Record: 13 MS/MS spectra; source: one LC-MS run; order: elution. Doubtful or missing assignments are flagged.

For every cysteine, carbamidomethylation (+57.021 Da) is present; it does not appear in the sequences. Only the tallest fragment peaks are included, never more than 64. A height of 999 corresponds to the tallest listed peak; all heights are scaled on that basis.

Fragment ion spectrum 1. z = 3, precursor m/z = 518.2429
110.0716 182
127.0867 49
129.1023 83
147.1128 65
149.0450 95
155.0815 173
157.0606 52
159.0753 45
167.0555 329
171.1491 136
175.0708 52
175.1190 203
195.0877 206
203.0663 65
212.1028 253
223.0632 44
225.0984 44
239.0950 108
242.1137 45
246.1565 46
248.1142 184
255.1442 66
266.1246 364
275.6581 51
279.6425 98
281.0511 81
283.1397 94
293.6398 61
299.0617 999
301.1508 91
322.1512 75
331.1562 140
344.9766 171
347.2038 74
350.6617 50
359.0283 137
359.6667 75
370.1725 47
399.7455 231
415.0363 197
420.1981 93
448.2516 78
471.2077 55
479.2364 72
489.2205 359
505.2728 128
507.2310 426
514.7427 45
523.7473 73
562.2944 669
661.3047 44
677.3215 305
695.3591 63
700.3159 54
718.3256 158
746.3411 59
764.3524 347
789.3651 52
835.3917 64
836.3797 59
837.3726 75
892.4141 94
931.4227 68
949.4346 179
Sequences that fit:
  HGAPGSPGGASDGGTTAR [99%]
Calculated mass: 1551.7026 Da; Precursor error: +2.7 ppm; Matched intensity: 64%; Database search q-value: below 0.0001
Ion assignments:
- imm H, 110.0716
- PG-CO internal, 127.0867
- PG internal, 155.0815
- AS internal, 159.0753
- SD-CO internal, 175.0708
- y1, 175.1190
- b2, 195.0877
- SD internal, 203.0663
- PGG internal, 212.1028
- PGS internal, 242.1137
- y2, 246.1565
- b3-H2O, 248.1142
- b3, 266.1246
- GAPG internal, 283.1397
- b7-H2O²⁺, 293.6398
- b8-H2O²⁺, 322.1512
- b8²⁺, 331.1562
- y3, 347.2038
- b9-H2O²⁺, 350.6617
- b9²⁺, 359.6667
- PGGAS internal, 370.1725
- b5, 420.1981
- y4, 448.2516
- a6, 479.2364
- b6-H2O, 489.2205
- y5, 505.2728
- b6, 507.2310
- y12-H2O²⁺, 514.7427
- y12²⁺, 523.7473
- y6, 562.2944
- b8, 661.3047
- y7, 677.3215
- b9-H2O, 700.3159
- b9, 718.3256
- y8-H2O, 746.3411
- y8, 764.3524
- b10, 789.3651
- y9, 835.3917
- y10, 892.4141
- y11-H2O, 931.4227
- y11, 949.4346

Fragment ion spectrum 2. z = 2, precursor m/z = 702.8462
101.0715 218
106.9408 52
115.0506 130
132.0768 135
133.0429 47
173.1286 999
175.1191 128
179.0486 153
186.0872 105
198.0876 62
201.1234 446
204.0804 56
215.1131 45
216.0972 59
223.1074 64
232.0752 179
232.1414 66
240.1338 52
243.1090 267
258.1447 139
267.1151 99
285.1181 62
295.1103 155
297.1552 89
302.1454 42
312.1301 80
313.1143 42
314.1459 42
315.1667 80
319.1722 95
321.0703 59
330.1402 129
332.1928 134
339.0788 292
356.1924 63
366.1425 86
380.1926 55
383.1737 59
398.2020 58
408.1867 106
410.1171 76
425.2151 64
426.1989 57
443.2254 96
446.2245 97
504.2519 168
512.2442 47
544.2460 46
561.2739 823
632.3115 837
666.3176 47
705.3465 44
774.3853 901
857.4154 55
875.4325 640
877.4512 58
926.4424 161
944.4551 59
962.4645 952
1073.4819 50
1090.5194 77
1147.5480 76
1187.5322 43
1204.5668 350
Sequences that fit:
  SLGGQSTAAAGGGASGR [99%]
Calculated mass: 1403.6753 Da; Precursor error: +1.8 ppm; Matched intensity: 77%; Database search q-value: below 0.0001
Ion assignments:
- imm Q, 101.0715
- GG internal, 115.0506
- a2, 173.1286
- y1, 175.1191
- GQ internal, 186.0872
- QS-H2O internal, 198.0876
- b2, 201.1234
- y2-NH3, 215.1131
- QS internal, 216.0972
- y2, 232.1414
- b3-H2O, 240.1338
- GGQ internal, 243.1090
- b3, 258.1447
- b4-H2O, 297.1552
- y3-NH3, 302.1454
- b4, 315.1667
- y3, 319.1722
- GGQS internal, 330.1402
- LGGQ internal, 356.1924
- b5-H2O, 425.2151
- b5-NH3, 426.1989
- b5, 443.2254
- y6, 504.2519
- b6-H2O, 512.2442
- y7-NH3, 544.2460
- y7, 561.2739
- y8, 632.3115
- y10, 774.3853
- y11-H2O, 857.4154
- y11, 875.4325
- y12-H2O, 944.4551
- y12, 962.4645
- y13, 1090.5194
- y14, 1147.5480
- y15-NH3, 1187.5322
- y15, 1204.5668

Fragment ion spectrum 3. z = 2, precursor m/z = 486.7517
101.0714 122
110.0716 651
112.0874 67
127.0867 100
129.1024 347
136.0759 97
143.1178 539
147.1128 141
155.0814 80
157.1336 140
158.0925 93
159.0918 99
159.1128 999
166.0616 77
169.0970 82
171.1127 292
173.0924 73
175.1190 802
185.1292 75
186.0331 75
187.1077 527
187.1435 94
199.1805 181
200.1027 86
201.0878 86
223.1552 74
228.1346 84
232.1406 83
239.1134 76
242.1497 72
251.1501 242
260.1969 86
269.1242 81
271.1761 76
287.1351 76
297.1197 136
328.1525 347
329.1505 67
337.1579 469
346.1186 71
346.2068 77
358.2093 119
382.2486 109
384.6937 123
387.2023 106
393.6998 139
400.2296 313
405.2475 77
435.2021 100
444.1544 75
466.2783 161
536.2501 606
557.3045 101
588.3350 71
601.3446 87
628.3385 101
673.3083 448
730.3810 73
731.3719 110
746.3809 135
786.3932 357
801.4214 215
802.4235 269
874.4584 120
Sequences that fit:
  SVLHTMER [99%]
Calculated mass: 971.4859 Da; Precursor error: +3.1 ppm; Matched intensity: 52%; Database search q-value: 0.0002
Ion assignments:
- imm H, 110.0716
- imm R-NH3, 112.0874
- y1-NH3, 158.0925
- a2, 159.1128
- b2-H2O, 169.0970
- y1, 175.1190
- b2, 187.1077
- LH-CO internal, 223.1552
- HT internal, 239.1134
- LH internal, 251.1501
- y2-NH3, 287.1351
- y5-H2O²⁺, 328.1525
- y5²⁺, 337.1579
- y6-H2O²⁺, 384.6937
- y6²⁺, 393.6998
- y3, 435.2021
- y4, 536.2501
- y5, 673.3083
- y6, 786.3932

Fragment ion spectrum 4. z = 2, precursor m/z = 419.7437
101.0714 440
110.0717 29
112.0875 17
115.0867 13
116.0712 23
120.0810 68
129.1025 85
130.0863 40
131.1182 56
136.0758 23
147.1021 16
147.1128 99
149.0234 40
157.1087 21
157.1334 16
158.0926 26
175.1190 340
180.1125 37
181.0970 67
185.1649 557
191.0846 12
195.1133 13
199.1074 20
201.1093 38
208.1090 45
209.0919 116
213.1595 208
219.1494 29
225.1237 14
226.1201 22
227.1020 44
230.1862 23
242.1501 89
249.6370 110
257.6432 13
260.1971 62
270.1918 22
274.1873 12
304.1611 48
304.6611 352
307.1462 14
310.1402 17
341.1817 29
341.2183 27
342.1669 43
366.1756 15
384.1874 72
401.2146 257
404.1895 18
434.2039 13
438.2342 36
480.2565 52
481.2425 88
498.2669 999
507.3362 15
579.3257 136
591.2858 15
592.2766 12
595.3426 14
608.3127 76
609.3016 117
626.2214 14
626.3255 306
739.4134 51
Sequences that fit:
  VLQPPER [99%]
Calculated mass: 837.4709 Da; Precursor error: +2.4 ppm; Matched intensity: 78%; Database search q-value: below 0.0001
Ion assignments:
- imm Q, 101.0714
- imm R-NH3, 112.0875
- y1-H2O, 157.1087
- y1-NH3, 158.0926
- y1, 175.1190
- a2, 185.1649
- PP internal, 195.1133
- PE-CO internal, 199.1074
- PE-H2O internal, 209.0919
- b2, 213.1595
- QP internal, 226.1201
- PE internal, 227.1020
- LQ internal, 242.1501
- y4²⁺, 249.6370
- y2, 304.1611
- y5-H2O²⁺, 304.6611
- b3, 341.2183
- y3-NH3, 384.1874
- y3, 401.2146
- y4-H2O, 480.2565
- y4-NH3, 481.2425
- y4, 498.2669
- y5-H2O, 608.3127
- y5-NH3, 609.3016
- y5, 626.3255
- y6, 739.4134

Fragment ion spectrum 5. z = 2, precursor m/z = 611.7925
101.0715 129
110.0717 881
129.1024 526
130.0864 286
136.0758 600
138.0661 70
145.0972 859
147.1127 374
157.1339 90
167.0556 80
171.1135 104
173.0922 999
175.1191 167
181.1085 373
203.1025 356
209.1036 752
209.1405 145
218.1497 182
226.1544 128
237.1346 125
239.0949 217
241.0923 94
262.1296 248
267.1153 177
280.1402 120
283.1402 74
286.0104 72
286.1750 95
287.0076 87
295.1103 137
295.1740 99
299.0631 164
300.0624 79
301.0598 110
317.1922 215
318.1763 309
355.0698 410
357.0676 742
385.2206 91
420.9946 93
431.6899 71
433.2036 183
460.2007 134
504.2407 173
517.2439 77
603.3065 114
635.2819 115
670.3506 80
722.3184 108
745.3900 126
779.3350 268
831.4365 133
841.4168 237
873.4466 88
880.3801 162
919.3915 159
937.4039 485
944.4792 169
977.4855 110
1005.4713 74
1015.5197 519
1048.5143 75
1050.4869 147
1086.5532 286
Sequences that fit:
  TALGTGSMADGNK [99%]
Calculated mass: 1221.5660 Da; Precursor error: +3.7 ppm; Matched intensity: 36%; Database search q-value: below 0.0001
Ion assignments:
- y1-H2O, 129.1024
- y1-NH3, 130.0864
- a2, 145.0972
- y1, 147.1127
- b2, 173.0922
- b3, 286.1750
- y3, 318.1763
- y9-H2O²⁺, 431.6899
- y4, 433.2036
- y10-H2O²⁺, 460.2007
- y5, 504.2407
- y6, 635.2819
- y7, 722.3184
- y8, 779.3350
- y9, 880.3801
- y10-H2O, 919.3915
- y10, 937.4039
- y11, 1050.4869

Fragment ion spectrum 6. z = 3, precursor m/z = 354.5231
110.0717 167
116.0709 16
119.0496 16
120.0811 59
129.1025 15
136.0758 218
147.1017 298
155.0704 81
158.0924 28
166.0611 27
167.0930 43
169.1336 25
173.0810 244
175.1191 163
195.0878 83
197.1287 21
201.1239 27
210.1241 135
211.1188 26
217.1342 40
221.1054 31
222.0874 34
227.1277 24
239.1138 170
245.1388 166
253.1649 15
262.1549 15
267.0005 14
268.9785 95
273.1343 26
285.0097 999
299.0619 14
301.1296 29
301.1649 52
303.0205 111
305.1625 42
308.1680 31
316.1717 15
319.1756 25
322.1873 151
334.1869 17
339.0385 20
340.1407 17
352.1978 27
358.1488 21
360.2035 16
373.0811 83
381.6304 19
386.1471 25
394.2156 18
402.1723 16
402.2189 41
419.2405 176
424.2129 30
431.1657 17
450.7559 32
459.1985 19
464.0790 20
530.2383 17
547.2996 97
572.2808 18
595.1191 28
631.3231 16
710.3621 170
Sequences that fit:
  LTHYGAPFR [99%]
Calculated mass: 1060.5454 Da; Precursor error: +1.9 ppm; Matched intensity: 33%; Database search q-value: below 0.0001
Ion assignments:
- imm H, 110.0717
- imm F, 120.0811
- imm Y, 136.0758
- y1-NH3, 158.0924
- y1, 175.1191
- b2-H2O, 197.1287
- y3²⁺, 210.1241
- y2-NH3, 305.1625
- y2, 322.1873
- b3-H2O, 334.1869
- b3, 352.1978
- HYG internal, 358.1488
- y3, 419.2405
- y7²⁺, 424.2129
- THYG internal, 459.1985
- y5, 547.2996
- b5, 572.2808
- y6, 710.3621

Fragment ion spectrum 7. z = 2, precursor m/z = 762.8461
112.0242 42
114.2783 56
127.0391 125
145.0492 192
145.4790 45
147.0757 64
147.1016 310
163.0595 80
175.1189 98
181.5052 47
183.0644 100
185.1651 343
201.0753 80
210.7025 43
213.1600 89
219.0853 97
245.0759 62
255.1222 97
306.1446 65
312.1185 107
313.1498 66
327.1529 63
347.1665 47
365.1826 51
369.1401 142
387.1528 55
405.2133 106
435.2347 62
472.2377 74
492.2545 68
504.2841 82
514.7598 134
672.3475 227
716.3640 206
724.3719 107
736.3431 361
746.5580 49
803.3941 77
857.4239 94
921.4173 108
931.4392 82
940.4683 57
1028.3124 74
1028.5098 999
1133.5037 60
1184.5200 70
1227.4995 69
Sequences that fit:
  LVDEM[Oxidation]GQPM[Oxidation]GPYR [99%]
Calculated mass: 1523.6749 Da; Precursor error: +1.8 ppm; Matched intensity: 26%; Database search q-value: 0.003
Ion assignments:
- y1, 175.1189
- a2, 185.1651
- b2, 213.1600
- y3, 435.2347
- y4, 492.2545
- y6-CH4SO, 672.3475
- y6, 736.3431
- y8-CH4SO, 857.4239
- y8, 921.4173
- y10-CH4SO, 1133.5037

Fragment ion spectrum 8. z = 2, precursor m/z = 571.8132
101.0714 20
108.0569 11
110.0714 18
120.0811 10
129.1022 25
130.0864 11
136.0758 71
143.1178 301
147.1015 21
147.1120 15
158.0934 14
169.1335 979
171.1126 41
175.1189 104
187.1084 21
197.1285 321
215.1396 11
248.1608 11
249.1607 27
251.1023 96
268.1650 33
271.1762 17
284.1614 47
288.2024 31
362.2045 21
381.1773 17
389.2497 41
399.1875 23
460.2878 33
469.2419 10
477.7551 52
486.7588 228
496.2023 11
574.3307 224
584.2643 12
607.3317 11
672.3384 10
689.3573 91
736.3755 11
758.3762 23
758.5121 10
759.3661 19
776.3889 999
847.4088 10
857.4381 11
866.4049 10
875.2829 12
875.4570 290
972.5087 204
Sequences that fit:
  GIPVSDNATLR [99%]
Calculated mass: 1141.6091 Da; Precursor error: +2.4 ppm; Matched intensity: 90%; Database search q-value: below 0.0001
Ion assignments:
- a2, 143.1178
- y1-NH3, 158.0934
- PV-CO internal, 169.1335
- b2, 171.1126
- y1, 175.1189
- VS internal, 187.1084
- PV internal, 197.1285
- TL internal, 215.1396
- b3, 268.1650
- y2-NH3, 271.1762
- PVS internal, 284.1614
- y2, 288.2024
- y3, 389.2497
- PVSD internal, 399.1875
- y4, 460.2878
- y9-H2O²⁺, 477.7551
- y9²⁺, 486.7588
- y5, 574.3307
- PVSDNA internal, 584.2643
- y6, 689.3573
- y7-H2O, 758.3762
- y7-NH3, 759.3661
- y7, 776.3889
- y8, 875.4570
- y9, 972.5087

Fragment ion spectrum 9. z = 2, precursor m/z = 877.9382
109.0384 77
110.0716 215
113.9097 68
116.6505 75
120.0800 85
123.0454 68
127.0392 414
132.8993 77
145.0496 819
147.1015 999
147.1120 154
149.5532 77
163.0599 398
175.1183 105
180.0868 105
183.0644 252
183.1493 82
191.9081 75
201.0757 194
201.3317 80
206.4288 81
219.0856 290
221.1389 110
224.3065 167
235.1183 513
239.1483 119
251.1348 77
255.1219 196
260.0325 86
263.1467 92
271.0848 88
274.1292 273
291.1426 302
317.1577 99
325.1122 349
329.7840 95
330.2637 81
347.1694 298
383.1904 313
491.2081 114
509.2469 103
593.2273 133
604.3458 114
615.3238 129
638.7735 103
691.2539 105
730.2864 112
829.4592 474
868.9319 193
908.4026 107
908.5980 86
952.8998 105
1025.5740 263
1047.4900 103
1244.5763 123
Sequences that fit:
  HPGHADDPVPQGPFGVK [90%]
Calculated mass: 1753.8536 Da; Precursor error: +4.7 ppm; Matched intensity: 25%; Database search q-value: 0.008
Ion assignments:
- imm H, 110.0716
- imm F, 120.0800
- y1, 147.1120
- b2, 235.1183
- b3-H2O, 274.1292
- PGHADD internal, 593.2273
- y6, 604.3458
- b7, 730.2864
- y8, 829.4592
- precursor-H2O²⁺, 868.9319
- b9-H2O, 908.4026
- y10, 1025.5740

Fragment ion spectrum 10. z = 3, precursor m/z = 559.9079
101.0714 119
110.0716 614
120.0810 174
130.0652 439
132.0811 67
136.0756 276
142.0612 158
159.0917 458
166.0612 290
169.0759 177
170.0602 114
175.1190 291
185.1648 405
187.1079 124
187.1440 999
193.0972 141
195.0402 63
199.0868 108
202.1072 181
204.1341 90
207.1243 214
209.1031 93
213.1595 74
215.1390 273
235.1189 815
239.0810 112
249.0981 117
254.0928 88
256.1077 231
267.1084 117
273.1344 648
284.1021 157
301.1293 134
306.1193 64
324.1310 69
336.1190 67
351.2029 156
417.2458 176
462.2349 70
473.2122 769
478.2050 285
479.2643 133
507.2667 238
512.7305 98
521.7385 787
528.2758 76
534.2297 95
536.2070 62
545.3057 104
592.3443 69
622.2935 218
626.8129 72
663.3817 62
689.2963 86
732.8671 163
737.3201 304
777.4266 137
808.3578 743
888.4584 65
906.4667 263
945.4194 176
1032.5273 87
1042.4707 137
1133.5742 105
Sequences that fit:
  NWGYDPHADDFNAR [99%]
Calculated mass: 1676.6968 Da; Precursor error: +3.0 ppm; Matched intensity: 53%; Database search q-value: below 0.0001
Ion assignments:
- imm H, 110.0716
- imm F, 120.0810
- imm Y, 136.0756
- imm W, 159.0917
- y1, 175.1190
- PH-CO internal, 207.1243
- HA internal, 209.1031
- PH internal, 235.1189
- a2, 273.1344
- b2-NH3, 284.1021
- b2, 301.1293
- HAD internal, 324.1310
- GYD internal, 336.1190
- y8²⁺, 473.2122
- y4, 507.2667
- y9-H2O²⁺, 512.7305
- y9²⁺, 521.7385
- PHADD internal, 536.2070
- y5, 622.2935
- y12²⁺, 689.2963
- y6, 737.3201
- y7, 808.3578
- y8, 945.4194
- y9, 1042.4707

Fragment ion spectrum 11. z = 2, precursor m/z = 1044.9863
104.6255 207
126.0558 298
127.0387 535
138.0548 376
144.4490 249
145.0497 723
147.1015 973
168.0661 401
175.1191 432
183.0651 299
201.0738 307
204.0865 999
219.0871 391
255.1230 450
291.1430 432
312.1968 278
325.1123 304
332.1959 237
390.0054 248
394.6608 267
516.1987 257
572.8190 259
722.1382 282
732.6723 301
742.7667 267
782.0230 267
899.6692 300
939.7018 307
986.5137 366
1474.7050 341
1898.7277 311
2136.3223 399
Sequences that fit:
  AAEDEVTNSADNAASFHLAR [60%]
Ion assignments:
- y1, 175.1191
- b5, 516.1987
- y9, 986.5137
- y14, 1474.7050

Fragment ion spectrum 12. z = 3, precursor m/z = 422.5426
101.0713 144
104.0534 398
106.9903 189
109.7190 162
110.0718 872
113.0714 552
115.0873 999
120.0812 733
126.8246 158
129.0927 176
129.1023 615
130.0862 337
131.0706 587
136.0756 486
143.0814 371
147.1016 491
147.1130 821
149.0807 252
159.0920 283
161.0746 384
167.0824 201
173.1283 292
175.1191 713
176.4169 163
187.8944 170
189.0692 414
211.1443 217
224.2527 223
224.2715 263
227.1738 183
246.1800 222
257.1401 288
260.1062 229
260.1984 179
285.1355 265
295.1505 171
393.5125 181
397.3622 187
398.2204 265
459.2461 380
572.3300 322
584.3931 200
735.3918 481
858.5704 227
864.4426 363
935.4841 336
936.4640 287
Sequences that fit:
  AAGMAEYLFHR [99%]
Calculated mass: 1264.6023 Da; Precursor error: +2.9 ppm; Matched intensity: 49%; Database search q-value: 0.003
Ion assignments:
- imm M, 104.0534
- imm H, 110.0718
- a2, 115.0873
- imm F, 120.0812
- imm Y, 136.0756
- b2, 143.0814
- GM-CO internal, 161.0746
- y1, 175.1191
- GM internal, 189.0692
- FH-CO internal, 257.1401
- AGM internal, 260.1062
- FH internal, 285.1355
- y2-NH3, 295.1505
- LFH internal, 398.2204
- y3, 459.2461
- y4, 572.3300
- y5, 735.3918
- y6, 864.4426

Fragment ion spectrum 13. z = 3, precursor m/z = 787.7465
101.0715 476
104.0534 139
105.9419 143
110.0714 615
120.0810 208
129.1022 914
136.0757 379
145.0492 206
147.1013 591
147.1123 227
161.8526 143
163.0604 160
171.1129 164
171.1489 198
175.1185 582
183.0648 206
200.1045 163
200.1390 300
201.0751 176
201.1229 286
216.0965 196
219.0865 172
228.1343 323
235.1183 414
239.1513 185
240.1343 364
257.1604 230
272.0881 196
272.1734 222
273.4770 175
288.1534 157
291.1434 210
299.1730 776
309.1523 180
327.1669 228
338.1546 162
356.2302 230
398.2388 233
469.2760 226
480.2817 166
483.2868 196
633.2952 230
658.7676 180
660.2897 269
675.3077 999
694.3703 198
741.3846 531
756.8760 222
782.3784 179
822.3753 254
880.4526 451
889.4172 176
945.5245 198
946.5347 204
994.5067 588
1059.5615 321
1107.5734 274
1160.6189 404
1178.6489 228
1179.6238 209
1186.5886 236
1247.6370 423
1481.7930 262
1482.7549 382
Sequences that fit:
  KQVDYFVPHSTGGPSTLSLTAR [90%]
Calculated mass: 2360.2125 Da; Precursor error: +2.2 ppm; Matched intensity: 37%; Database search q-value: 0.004
Ion assignments:
- imm Q, 101.0715
- imm H, 110.0714
- b2-H2O²⁺, 120.0810
- imm Y, 136.0757
- y1, 175.1185
- TGG internal, 216.0965
- b2-H2O, 239.1513
- b2-NH3, 240.1343
- b2, 257.1604
- b5-NH3²⁺, 309.1523
- b3, 356.2302
- y15²⁺, 741.3846
- b7, 880.4526
- y9, 945.5245
- y9 M+1, 946.5347
- y19-H2O²⁺, 994.5067
- y11, 1059.5615
- y12, 1160.6189
- y13, 1247.6370
- y15, 1481.7930

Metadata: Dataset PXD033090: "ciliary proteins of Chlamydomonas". The sample comes from Chlamydomonas reinhardtii. Cilia isolated by pH shock deciliation and sucrose gradient; RIPA lysis, acetone precipitation, reduction/alkylation, trypsin digestion in SDC; nano-LC C18 (EASY-nLC1200) on Q Exactive HF-X, DDA top 20 HCD; label-free quantification. The sample: strain: 21gr (CC-1690, mt+); genotype: wild type; material: cilia. The proteins underwent trypsin digestion. Peptides were fragmented with HCD.